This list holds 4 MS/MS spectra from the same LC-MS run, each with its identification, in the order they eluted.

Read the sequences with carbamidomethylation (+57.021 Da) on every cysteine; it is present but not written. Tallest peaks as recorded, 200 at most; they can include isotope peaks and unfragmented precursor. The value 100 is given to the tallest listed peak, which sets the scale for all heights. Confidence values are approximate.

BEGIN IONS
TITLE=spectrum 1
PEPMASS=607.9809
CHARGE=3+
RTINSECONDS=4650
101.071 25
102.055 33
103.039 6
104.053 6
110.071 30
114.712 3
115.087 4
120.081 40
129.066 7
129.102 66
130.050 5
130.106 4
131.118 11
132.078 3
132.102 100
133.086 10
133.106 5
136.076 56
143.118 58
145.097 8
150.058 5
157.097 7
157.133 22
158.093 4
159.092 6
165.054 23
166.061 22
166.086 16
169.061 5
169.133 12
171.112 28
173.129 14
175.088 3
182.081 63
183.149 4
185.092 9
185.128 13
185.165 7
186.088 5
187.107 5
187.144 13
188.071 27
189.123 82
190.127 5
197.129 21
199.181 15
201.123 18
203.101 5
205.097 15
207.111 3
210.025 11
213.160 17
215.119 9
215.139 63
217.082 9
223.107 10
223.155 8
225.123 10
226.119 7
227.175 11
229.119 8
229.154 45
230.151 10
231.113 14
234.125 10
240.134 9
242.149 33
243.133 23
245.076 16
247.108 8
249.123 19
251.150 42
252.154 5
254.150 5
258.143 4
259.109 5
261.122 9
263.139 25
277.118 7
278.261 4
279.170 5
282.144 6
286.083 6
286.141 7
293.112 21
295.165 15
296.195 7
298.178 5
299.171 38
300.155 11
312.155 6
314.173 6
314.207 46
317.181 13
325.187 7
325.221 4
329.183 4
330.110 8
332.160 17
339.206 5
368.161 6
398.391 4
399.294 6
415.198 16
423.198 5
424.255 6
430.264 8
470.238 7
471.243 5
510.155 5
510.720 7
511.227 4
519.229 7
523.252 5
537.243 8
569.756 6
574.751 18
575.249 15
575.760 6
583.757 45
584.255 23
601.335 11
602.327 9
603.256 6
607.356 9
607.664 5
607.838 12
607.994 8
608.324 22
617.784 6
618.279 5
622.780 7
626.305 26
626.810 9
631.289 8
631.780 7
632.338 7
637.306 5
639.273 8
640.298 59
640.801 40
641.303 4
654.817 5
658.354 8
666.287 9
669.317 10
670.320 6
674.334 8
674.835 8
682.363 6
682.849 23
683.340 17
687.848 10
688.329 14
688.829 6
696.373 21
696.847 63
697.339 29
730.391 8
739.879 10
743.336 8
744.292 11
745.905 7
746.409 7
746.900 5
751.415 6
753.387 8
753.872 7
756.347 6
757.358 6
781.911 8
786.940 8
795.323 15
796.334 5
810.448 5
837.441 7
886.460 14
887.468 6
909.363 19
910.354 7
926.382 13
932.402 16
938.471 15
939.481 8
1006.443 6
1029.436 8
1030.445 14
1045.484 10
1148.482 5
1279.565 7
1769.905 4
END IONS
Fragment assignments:
m/z 132.102: y1 +L
m/z 189.123: y2 +G
m/z 317.181: y3 +Q
m/z 430.264: y4 +L
m/z 251.150: b2 +IH
m/z 423.198: b4 +GD
m/z 537.243: b5 +N
m/z 666.287: b6 +E
m/z 795.323: b7 +E
m/z 909.363: b8 +N
m/z 519.229: b9^2+ +K
m/z 583.757: b10^2+ +E
m/z 640.298: b11^2+ +I
m/z 696.847: b12^2+ +I
m/z 753.387: b13^2+ +L
m/z 171.112: y2-H2O
m/z 299.171: y3-H2O
m/z 300.155: y3-NH3
m/z 203.101: b4-H2O^2+
m/z 510.720: b9-NH3^2+
m/z 1148.482: b10-H2O
m/z 574.751: b10-H2O^2+
m/z 631.289: b11-H2O^2+
m/z 631.780: b11-NH3^2+
m/z 688.329: b12-NH3^2+
m/z 223.155: a2
m/z 101.071: imm(Q)
m/z 102.055: imm(E)
m/z 110.071: imm(H)
m/z 133.106: y1 13C
m/z 190.127: y2 13C
m/z 252.154: b2 13C
m/z 575.249: b10-H2O^2+ 13C
m/z 584.255: b10^2+ 13C
m/z 640.801: b11^2+ 13C
m/z 641.303: b11^2+ 13C2
m/z 688.829: b12-NH3^2+ 13C
Rank 1: IHGDNEENKEIILQGL (near certain)
Mods: none
Residues whose order the peaks leave open: I1-H2, G3-D4

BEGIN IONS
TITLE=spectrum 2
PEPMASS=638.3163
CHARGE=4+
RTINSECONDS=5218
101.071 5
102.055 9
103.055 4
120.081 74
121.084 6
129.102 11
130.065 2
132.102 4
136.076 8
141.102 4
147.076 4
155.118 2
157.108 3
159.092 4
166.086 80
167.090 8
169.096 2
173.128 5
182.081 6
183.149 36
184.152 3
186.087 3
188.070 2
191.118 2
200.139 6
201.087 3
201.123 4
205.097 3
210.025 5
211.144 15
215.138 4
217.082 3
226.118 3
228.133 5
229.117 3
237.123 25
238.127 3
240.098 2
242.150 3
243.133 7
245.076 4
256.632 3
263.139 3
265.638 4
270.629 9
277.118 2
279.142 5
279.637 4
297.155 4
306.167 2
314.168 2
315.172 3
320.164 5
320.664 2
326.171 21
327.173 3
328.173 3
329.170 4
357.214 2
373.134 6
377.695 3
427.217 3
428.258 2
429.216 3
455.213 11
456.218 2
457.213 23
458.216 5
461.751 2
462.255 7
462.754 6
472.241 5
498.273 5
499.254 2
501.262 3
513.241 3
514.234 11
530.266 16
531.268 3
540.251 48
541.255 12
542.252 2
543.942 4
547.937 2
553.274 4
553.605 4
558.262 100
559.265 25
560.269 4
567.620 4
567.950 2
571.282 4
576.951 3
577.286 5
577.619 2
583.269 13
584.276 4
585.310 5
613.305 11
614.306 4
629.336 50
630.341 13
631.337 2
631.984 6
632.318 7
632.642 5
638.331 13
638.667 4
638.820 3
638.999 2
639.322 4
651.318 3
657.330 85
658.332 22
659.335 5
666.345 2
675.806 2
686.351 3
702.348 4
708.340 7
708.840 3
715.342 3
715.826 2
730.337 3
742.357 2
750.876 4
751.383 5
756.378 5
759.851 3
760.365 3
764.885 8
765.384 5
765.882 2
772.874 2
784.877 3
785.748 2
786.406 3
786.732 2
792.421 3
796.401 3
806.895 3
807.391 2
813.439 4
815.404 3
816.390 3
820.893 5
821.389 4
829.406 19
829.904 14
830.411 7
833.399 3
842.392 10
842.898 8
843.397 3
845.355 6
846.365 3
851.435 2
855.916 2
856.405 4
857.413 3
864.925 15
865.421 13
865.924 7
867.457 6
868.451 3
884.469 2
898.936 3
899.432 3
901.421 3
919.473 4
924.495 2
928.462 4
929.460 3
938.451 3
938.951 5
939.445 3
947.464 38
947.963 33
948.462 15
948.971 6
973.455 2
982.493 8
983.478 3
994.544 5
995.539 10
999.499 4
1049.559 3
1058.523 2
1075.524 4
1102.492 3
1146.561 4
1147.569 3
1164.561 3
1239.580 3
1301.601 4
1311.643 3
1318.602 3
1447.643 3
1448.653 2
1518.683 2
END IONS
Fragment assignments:
m/z 166.086: y1 +F
m/z 237.123: y2 +A
m/z 792.421: y7
m/z 1049.559: y9 +KE
m/z 1311.643: y11 +FD
m/z 784.877: y13^2+ +EQ
m/z 842.392: y14^2+ +D
m/z 898.936: y15^2+ +I
m/z 947.464: y16^2+ +P
m/z 631.984: y16^3+
m/z 457.213: b4
m/z 558.262: b5 +T
m/z 279.637: b5^2+
m/z 657.330: b6 +V
m/z 329.170: b6^2+
m/z 377.695: b7^2+ +P
m/z 867.457: b8 +I
m/z 982.493: b9 +D
m/z 1239.580: b11 +EQ
m/z 815.404: b14^2+ +FDK
m/z 543.942: b14^3+
m/z 1146.561: y10-H2O
m/z 833.399: y14-H2O^2+
m/z 938.451: y16-H2O^2+
m/z 938.951: y16-NH3^2+
m/z 540.251: b5-H2O
m/z 270.629: b5-H2O^2+
m/z 320.164: b6-H2O^2+
m/z 806.895: b14-NH3^2+
m/z 429.216: a4
m/z 530.266: a5
m/z 629.336: a6
m/z 173.128: int(TV-CO)
m/z 183.149: int(PI-CO)
m/z 186.087: int(AN)
m/z 200.139: int(KA)
m/z 201.087: int(EA)
m/z 201.123: int(TV)
m/z 211.144: int(PI)
m/z 215.138: int(LE-CO)
m/z 217.082: int(DE-CO)
m/z 228.133: int(NL)
m/z 229.117: int(ID)
m/z 243.133: int(LE)
m/z 245.076: int(DE)
m/z 314.168: int(LEA)
m/z 326.171: int(PID)
m/z 373.134: int(DEQ)
m/z 427.217: int(ETVP)
m/z 455.213: int(PIDE)
m/z 501.262: int(DKEK)
m/z 583.269: int(PIDEQ)
m/z 730.337: int(PIDEQF)
m/z 101.071: imm(Q)
m/z 102.055: imm(E)
m/z 120.081: imm(F)
m/z 121.084: imm(F) 13C
m/z 167.090: y1 13C
m/z 184.152: int(PI-CO) 13C
m/z 238.127: y2 13C
m/z 320.664: b6-H2O^2+ 13C
m/z 327.173: int(PID) 13C
m/z 456.218: int(PIDE) 13C
m/z 458.216: b4 13C
m/z 531.268: a5 13C
m/z 541.255: b5-H2O 13C
m/z 559.265: b5 13C
m/z 560.269: b5 13C2
m/z 584.276: int(PIDEQ) 13C
m/z 630.341: a6 13C
m/z 632.318: y16^3+ 13C
m/z 658.332: b6 13C
m/z 659.335: b6 13C2
m/z 807.391: b14-NH3^2+ 13C
m/z 842.898: y14^2+ 13C
m/z 843.397: y14^2+ 13C2
m/z 899.432: y15^2+ 13C
m/z 939.445: y16-NH3^2+ 13C
m/z 947.963: y16^2+ 13C
m/z 948.462: y16^2+ 13C2
m/z 948.971: y16^2+ 13C3
m/z 1147.569: y10-H2O 13C
Rank 1: RNGETVPIDEQFDKEKANLEAF (near certain)
Mods: none
Residues whose order the peaks leave open: R1-E4, E10-Q11, F12-D13, K16-E20

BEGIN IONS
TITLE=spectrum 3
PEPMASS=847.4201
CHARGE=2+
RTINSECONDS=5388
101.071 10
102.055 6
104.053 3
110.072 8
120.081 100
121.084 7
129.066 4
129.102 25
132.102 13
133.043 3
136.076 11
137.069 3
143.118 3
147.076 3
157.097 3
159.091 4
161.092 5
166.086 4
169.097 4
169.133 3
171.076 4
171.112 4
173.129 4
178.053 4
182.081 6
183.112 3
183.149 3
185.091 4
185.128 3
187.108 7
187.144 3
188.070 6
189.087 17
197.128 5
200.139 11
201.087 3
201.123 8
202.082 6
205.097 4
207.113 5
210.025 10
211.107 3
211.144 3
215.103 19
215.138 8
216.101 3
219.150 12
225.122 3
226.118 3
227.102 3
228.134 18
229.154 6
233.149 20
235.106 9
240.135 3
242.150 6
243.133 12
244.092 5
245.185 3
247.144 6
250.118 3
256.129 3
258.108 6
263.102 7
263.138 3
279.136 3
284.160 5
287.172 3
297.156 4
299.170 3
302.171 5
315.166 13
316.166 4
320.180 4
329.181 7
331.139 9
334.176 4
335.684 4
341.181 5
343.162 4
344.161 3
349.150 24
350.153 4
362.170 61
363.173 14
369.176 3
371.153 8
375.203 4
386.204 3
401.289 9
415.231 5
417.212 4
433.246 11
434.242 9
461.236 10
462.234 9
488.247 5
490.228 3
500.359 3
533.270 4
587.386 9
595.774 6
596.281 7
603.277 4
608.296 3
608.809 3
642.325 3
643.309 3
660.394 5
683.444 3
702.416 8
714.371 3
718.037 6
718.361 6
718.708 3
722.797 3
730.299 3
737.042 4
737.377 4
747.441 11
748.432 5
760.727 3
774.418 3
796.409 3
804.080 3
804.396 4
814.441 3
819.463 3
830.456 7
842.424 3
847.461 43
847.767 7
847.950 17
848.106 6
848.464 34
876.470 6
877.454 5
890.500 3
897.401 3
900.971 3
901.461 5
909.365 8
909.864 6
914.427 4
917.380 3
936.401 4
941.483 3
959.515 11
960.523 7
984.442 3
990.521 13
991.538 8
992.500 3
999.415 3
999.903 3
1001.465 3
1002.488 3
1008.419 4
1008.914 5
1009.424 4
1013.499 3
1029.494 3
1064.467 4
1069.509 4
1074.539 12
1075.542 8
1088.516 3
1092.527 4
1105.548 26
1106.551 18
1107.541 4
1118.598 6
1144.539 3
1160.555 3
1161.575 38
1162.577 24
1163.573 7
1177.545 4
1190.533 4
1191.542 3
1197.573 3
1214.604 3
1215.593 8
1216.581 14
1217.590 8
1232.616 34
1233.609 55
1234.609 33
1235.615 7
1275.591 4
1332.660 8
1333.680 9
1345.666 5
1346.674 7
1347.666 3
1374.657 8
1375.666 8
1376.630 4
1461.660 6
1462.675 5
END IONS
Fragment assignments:
m/z 132.102: y1 +L
m/z 233.149: y2 +T
m/z 320.180: y3 +S
m/z 660.394: y6 +RLA
m/z 747.441: y7 +S
m/z 876.470: y8 +E
m/z 990.521: y9 +N
m/z 1105.548: y10 +D
m/z 1233.609: y11 +Q
m/z 1332.660: y12 +V
m/z 215.103: b2 +VD
m/z 362.170: b3 +F
m/z 461.236: b4 +V
m/z 1190.533: b10
m/z 595.774: b10^2+
m/z 1374.657: b12 +LA
m/z 215.138: y2-H2O
m/z 302.171: y3-H2O
m/z 1088.516: y10-NH3
m/z 1215.593: y11-H2O
m/z 1216.581: y11-NH3
m/z 608.296: y11-H2O^2+
m/z 643.309: b11-H2O^2+
m/z 187.108: a2
m/z 334.176: a3
m/z 433.246: a4
m/z 1346.674: a12
m/z 343.162: int(VQD)
m/z 375.203: int(FVQ)
m/z 490.228: int(DFVQ)
m/z 101.071: imm(Q)
m/z 102.055: imm(E)
m/z 120.081: imm(F)
m/z 121.084: imm(F) 13C
m/z 363.173: b3 13C
m/z 596.281: b10^2+ 13C
m/z 1106.551: y10 13C
m/z 1191.542: b10 13C
m/z 1217.590: y11-NH3 13C
m/z 1234.609: y11 13C
m/z 1235.615: y11 13C2
m/z 1347.666: a12 13C
m/z 1375.666: b12 13C
Rank 1: VDFVQDNESRLASTL (near certain)
Mods: none
Residues whose order the peaks leave open: V1-D2, L11-A12

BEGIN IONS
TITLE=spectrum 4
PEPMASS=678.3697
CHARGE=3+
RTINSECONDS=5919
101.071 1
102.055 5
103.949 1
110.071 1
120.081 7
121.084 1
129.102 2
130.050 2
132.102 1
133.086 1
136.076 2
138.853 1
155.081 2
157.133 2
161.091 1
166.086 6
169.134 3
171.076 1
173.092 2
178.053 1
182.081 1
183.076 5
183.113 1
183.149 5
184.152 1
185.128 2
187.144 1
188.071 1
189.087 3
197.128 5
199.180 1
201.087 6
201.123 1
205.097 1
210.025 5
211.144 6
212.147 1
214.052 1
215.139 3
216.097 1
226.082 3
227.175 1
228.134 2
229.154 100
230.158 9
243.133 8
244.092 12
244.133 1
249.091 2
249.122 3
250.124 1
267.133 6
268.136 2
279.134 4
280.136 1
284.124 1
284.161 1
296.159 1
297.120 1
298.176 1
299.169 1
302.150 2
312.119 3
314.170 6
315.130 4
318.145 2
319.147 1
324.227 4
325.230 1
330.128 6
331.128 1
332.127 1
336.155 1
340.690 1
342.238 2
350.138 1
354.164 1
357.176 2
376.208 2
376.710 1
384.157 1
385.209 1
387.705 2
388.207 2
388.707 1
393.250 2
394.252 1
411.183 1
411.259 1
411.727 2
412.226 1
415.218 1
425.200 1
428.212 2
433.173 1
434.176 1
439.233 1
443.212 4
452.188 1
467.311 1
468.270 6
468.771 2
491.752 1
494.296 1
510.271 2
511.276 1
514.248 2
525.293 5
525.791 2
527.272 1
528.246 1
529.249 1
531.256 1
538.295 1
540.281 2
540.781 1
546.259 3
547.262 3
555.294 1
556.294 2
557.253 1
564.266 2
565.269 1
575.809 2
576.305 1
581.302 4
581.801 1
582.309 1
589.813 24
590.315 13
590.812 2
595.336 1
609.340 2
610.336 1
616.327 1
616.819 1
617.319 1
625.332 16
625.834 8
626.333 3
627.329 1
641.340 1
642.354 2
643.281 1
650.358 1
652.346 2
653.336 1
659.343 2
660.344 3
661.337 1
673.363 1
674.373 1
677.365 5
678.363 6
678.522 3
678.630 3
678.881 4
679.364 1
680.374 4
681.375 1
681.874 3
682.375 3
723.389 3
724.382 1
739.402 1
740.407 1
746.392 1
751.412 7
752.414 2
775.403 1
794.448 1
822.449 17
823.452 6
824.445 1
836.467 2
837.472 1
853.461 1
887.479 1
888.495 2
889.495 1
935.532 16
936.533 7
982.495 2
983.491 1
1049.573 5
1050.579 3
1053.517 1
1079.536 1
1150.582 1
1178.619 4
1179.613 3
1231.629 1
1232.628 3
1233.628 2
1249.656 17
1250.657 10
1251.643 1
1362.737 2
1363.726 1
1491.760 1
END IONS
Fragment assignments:
m/z 132.102: y1 +L
m/z 229.154: y2 +P
m/z 342.238: y3 +I
m/z 197.128: b2 +VP
m/z 538.295: b5 +PPF
m/z 609.340: b6 +A
m/z 680.374: b7 +A
m/z 751.412: b8 +A
m/z 822.449: b9 +A
m/z 935.532: b10 +I
m/z 1049.573: b11 +N
m/z 1178.619: b12 +E
m/z 1249.656: b13 +A
m/z 1362.737: b14 +I
m/z 211.144: y2-H2O
m/z 324.227: y3-H2O
m/z 1232.628: b13-NH3
m/z 169.134: a2
m/z 794.448: a9
m/z 157.133: int(AI-CO)
m/z 173.092: int(EA-CO)
m/z 183.076: int(EA-H2O)
m/z 185.128: int(AI)
m/z 201.087: int(EA)
m/z 215.139: int(IE-CO)
m/z 216.097: int(NE-CO)
m/z 226.082: int(NE-H2O)
m/z 228.134: int(IN)
m/z 243.133: int(IE)
m/z 244.092: int(NE)
m/z 296.159: int(EAI-H2O)
m/z 297.120: int(NEA-H2O)
m/z 299.169: int(AIN)
m/z 312.119: int(EAE-H2O)
m/z 314.170: int(EAI)
m/z 315.130: int(NEA)
m/z 330.128: int(EAE)
m/z 357.176: int(INE)
m/z 385.209: int(AIEA)
m/z 428.212: int(AINE)
m/z 439.233: int(PPPF)
m/z 443.212: int(EAIE)
m/z 510.271: int(PPPFA)
m/z 555.294: int(PPFAAA)
m/z 102.055: imm(E)
m/z 120.081: imm(F)
m/z 121.084: imm(F) 13C
m/z 212.147: y2-H2O 13C
m/z 230.158: y2 13C
m/z 325.230: y3-H2O 13C
m/z 331.128: int(EAE) 13C
m/z 511.276: int(PPPFA) 13C
m/z 681.375: b7 13C
m/z 752.414: b8 13C
m/z 823.452: b9 13C
m/z 936.533: b10 13C
m/z 1050.579: b11 13C
m/z 1179.613: b12 13C
m/z 1233.628: b13-NH3 13C
m/z 1250.657: b13 13C
Rank 1: VPPPFAAAAINEAIEAEIPL (near certain)
Mods: none
Residues whose order the peaks leave open: V1-P2, P3-F5, E15-E17

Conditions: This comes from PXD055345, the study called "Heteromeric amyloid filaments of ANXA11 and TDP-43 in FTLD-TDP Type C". Species of origin: Homo sapiens. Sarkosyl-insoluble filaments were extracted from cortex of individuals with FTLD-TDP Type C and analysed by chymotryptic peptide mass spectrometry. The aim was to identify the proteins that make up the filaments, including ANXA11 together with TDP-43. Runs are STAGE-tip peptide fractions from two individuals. Sample details: material: prefrontal cortex, sarkosyl-insoluble filament extract; clinical group: FTLD-TDP type C; extract: sarkosyl-insoluble, chymotrypsin digest; fraction: 2. The proteins were cleaved with chymotrypsin. These are HCD spectra acquired on Q Exactive Plus.